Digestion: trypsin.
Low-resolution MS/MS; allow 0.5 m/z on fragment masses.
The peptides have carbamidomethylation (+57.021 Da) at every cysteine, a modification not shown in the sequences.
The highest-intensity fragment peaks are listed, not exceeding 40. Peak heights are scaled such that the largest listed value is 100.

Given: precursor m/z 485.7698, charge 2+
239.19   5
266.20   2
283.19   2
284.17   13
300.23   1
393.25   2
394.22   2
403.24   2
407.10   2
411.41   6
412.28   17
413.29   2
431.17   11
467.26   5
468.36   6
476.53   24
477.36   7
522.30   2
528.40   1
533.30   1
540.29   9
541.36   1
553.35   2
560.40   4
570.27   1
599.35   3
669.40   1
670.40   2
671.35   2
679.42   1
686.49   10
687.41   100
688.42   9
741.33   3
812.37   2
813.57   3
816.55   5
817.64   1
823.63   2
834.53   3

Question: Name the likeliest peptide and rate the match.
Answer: FK[Label:13C(6)15N(2)]FEQQK[Label:13C(6)15N(2)]
Match confidence: high, 99%

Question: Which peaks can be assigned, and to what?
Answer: b2 = 284.17; y3-H2O = 393.25; y3-NH3 = 394.22; y3 = 411.41; y6++ = 412.28; b3 = 431.17; prec-H2O++ = 476.53; y4 = 540.29; y4 isotope = 541.36; b4 = 560.40; b5-NH3 = 671.35; y5 = 687.41; b6 = 816.55; b6 isotope = 817.64

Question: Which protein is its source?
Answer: Translation initiation factor IF-3 (infC, A6QHL4), residues 69 to 75.

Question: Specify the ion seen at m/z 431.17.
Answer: m/z 431.17 represents b3, namely the first 3 residues (FKF), charge 1+.